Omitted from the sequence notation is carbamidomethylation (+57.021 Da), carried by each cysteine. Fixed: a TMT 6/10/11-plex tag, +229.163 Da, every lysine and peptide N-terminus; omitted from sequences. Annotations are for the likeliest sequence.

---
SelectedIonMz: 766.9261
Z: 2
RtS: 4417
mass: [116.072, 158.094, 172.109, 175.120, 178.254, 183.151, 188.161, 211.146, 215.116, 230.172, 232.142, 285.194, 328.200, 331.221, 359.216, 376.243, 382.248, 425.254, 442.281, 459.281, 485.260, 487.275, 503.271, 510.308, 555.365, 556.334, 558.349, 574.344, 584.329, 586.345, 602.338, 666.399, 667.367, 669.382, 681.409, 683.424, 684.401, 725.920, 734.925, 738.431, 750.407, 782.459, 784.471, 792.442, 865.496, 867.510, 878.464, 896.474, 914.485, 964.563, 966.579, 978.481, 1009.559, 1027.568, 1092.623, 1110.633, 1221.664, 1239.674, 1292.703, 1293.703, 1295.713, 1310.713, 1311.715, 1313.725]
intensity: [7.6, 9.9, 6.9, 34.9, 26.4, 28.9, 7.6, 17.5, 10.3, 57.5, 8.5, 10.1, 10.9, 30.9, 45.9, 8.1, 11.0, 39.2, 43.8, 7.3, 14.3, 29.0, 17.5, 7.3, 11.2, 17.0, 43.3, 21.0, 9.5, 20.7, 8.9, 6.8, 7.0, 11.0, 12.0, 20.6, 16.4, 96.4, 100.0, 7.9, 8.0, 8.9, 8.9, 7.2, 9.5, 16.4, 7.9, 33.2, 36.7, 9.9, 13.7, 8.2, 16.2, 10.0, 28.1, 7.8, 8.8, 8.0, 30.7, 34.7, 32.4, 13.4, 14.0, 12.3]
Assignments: 175.12 y1+, 232.14 y2+, 442.28 y4+, 555.37 y5+, 683.42 y6+, 784.47 y7+, 359.22 b1+, 487.28 b2+, 586.35 b3+, 978.48 b6+, 158.09 y1-NH3+, 215.12 y2-NH3+, 328.20 y3-NH3+, 425.25 y4-NH3+, 666.40 y6-NH3+, 331.22 a1+, 459.28 a2+, 558.35 a3+, 230.17 whole tag
Peptide candidates:
1. EQVM(+31.99)TQIPLGR (prob. 90%)
Formula: C62[13C]4H114N17[15N]O21S | Monoisotopic mass: 1531.8231 Da | Precursor error: +9.5 ppm | Share of listed intensity explained: 35% | Bond coverage: 9 of 10 | Taxon: Desulfitobacterium hafniense | Order taken from the database: P8-L9

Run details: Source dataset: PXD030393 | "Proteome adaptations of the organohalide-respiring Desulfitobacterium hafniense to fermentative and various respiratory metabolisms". Sample source (organism): Desulfitobacterium hafniense DCB-2. Digestion: trypsin. Run on Orbitrap Fusion Lumos, fragmented with HCD.